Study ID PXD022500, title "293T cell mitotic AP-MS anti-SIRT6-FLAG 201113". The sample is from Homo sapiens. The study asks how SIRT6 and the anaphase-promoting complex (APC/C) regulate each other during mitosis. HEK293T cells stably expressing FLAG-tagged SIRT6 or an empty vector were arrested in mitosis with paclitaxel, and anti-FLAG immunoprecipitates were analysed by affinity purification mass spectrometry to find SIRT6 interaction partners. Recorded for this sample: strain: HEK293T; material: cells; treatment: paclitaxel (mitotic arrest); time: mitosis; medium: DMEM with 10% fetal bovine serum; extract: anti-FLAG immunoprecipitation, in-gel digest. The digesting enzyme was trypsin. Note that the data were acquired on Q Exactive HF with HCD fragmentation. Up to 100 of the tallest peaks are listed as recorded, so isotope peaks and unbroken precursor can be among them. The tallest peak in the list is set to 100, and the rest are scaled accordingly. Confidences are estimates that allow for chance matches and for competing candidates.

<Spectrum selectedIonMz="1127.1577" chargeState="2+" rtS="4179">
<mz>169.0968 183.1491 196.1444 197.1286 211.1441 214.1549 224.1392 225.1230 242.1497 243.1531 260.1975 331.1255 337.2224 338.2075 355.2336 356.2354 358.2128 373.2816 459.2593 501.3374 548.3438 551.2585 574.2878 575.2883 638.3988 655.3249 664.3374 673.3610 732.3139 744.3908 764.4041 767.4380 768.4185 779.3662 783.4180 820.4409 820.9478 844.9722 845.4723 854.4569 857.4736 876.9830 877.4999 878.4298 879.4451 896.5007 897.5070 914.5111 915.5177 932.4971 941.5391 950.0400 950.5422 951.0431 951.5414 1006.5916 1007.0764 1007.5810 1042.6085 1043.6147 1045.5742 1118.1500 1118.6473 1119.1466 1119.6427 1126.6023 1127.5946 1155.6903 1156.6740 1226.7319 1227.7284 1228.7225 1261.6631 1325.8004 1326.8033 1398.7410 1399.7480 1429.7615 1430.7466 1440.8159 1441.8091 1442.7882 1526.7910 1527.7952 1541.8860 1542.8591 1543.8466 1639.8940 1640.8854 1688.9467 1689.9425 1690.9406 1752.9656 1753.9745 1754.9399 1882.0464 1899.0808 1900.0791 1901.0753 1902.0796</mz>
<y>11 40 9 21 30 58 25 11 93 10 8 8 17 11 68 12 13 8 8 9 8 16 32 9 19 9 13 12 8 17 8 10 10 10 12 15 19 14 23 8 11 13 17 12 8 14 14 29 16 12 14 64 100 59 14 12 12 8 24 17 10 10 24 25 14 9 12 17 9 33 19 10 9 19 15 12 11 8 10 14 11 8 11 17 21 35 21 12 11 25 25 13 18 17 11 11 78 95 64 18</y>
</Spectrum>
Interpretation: QLIPIFTDVALKFEHQLIK
Confidence: 0.99
PTMs: none
Molecular formula: C108H173N25O27
Calculated mass: 2252.2933 Da
Bonds covered: 15 of 18
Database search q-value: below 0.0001
Taxon: Homo sapiens
Peaks accounted for:
183.1491  int IP-CO
211.1441  int IP
214.1549  a(2)+
224.1392  b(2)-H2O+
225.1230  b(2)-NH3+
242.1497  b(2)+
243.1531  b(2)+ iso1
260.1975  y(2)+
337.2224  b(3)-H2O+
338.2075  b(3)-NH3+
355.2336  b(3)+
356.2354  b(3)+ iso1
358.2128  int PIF
373.2816  y(3)+
459.2593  int PIFT
501.3374  y(4)+
548.3438  b(5)-NH3+
574.2878  int PIFTD
575.2883  int PIFTD iso1
638.3988  y(5)+
673.3610  int PIFTDV
767.4380  y(6)+
844.9722  y(14)++
845.4723  y(14)++ iso1
876.9830  b(15)++
896.5007  y(7)-H2O+
897.5070  y(7)-H2O+ iso1
914.5111  y(7)+
915.5177  y(7)+ iso1
932.4971  b(16)-NH3++
941.5391  y(16)-NH3++
950.0400  y(16)++
950.5422  y(16)++ iso1
951.0431  y(16)++ iso2
951.5414  y(16)++ iso3
1006.5916  y(17)++
1042.6085  y(8)+
1043.6147  y(8)+ iso1
1045.5742  b(18)-NH3++
1118.1500  precursor-H2O++
1118.6473  precursor-NH3++
1119.1466  precursor-NH3++ iso1
1119.6427  precursor-NH3++ iso2
1155.6903  y(9)+
1226.7319  y(10)+
1227.7284  y(10)+ iso1
1228.7225  y(10)+ iso2
1325.8004  y(11)+
1326.8033  y(11)+ iso1
1440.8159  y(12)+
1441.8091  y(12)+ iso1
1541.8860  y(13)+
1688.9467  y(14)+
1689.9425  y(14)+ iso1
1690.9406  y(14)+ iso2
1752.9656  b(15)+
1753.9745  b(15)+ iso1
1882.0464  y(16)-NH3+
1899.0808  y(16)+
1900.0791  y(16)+ iso1
1901.0753  y(16)+ iso2
1902.0796  y(16)+ iso3